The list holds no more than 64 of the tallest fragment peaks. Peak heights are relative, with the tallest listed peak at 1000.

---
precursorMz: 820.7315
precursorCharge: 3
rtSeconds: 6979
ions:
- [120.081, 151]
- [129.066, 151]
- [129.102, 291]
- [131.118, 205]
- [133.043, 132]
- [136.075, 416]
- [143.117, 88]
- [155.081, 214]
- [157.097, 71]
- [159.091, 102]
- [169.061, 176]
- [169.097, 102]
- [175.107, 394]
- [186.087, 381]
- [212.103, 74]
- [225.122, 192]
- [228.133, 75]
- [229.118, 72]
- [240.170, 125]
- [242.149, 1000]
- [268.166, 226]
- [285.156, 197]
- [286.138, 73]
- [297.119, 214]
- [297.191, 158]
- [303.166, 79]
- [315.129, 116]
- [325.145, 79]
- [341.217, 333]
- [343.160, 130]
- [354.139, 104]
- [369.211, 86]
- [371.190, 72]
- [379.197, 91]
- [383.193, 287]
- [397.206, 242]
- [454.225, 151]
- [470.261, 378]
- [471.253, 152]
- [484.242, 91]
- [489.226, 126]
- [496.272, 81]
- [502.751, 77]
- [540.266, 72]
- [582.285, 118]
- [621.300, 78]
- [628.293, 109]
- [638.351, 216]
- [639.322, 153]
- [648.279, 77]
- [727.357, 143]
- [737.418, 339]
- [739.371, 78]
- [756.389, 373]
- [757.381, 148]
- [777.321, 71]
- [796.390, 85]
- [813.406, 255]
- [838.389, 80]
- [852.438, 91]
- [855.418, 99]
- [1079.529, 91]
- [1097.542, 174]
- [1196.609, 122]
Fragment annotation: 133.043 is immonium C(cam), 136.075 is immonium Y, 155.081 is internal GP, 157.097 is y2-H2O, 169.097 is internal PA, 175.107 is y2, 186.087 is internal GQ, 212.103 is internal GPG, 225.122 is b2-NH3, 228.133 is internal QV, 229.118 is internal VE, 242.149 is b2, 268.166 is internal PAV, 285.156 is y3-H2O, 286.138 is y3-NH3, 297.119 is internal EGQ-H2O, 303.166 is y3, 315.129 is internal EGQ, 341.217 is b3, 343.160 is y4-NH3, 383.193 is internal PAVD, 397.206 is internal VEPA, 454.225 is internal QVEP, 470.261 is b4, 484.242 is internal PAVDT, 489.226 is y5, 582.285 is internal PGIEGQ, 638.351 is b6, 737.418 is b7, 739.371 is y8-NH3, 756.389 is y8, 796.390 is y9-NH3, 813.406 is y9, 852.438 is b8, 1079.529 is b11-H2O, 1097.542 is b11, 1196.609 is b12
Candidate: LQVEPAVDTSGVQC[+57.0215]YGPGIEGQGV 99%
Theoretical neutral mass: 2459.1639 Da
Precursor error: +3.6 ppm
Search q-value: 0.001
Protein: Filamin-A (FLNA, P21333)
Position in protein: 1247-1270
Organism: Homo sapiens
Precursor neutral mass: 2459.173 Da

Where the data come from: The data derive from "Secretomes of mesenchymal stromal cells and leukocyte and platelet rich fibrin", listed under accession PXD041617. Organism: Homo sapiens. Recorded for this sample: material: L-PRF conditioned medium; extract: conditioned medium, 3 kDa ultrafiltration. The peptides result from digestion with trypsin. Measured on LTQ Orbitrap Elite (HCD).